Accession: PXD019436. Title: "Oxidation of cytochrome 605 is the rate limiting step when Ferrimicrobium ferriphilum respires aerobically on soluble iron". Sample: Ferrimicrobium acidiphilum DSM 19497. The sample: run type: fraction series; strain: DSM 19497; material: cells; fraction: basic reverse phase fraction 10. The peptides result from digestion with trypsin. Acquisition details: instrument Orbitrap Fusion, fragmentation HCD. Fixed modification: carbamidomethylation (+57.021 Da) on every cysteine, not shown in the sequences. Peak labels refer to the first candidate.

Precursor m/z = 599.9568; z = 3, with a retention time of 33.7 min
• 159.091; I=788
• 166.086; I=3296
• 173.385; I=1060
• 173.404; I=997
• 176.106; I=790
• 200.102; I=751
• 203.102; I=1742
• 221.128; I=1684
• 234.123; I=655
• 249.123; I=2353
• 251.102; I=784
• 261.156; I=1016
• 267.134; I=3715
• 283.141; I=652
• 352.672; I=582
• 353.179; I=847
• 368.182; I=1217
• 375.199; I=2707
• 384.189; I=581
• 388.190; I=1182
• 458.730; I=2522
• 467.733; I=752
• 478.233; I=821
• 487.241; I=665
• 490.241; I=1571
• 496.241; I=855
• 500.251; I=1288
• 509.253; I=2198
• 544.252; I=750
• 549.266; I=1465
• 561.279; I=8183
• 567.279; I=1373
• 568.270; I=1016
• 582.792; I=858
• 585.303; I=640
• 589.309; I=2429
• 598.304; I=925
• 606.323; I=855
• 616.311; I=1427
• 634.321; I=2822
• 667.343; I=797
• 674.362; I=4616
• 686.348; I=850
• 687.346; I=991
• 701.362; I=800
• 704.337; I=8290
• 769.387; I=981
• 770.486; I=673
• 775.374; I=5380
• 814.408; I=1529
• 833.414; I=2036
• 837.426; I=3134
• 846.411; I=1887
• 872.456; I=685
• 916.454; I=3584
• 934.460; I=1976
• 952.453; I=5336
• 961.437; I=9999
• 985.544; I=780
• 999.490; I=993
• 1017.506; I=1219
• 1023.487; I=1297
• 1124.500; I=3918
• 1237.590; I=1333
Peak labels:
mz,ion
159.091,immonium W
261.156,y2
352.672,b6(2+)
375.199,y3
388.190,b7(2+)
490.241,b4
544.252,y4-NH3
561.279,y4
589.309,b5
674.362,y5
704.337,b6
775.374,b7
837.426,y6
846.411,b8
952.453,y7
961.437,b9
1023.487,y8
1124.500,b10
1237.590,b11
Candidate peptides:
#1 RFEGVDAADYLWNNK [confident, 99%]
Theoretical neutral mass: 1796.8482 Da
Explained intensity: 52%
Backbone bonds with an ion: 10 of 14
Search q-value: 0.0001
Protein match: fructose-bisphosphate aldolase (fda1, A0A0D8FXD3)
Residues: 81-95
Organism: Ferrimicrobium acidiphilum
Neutral mass: 1796.849 Da
Order taken from the database: R1-G4, N14-K15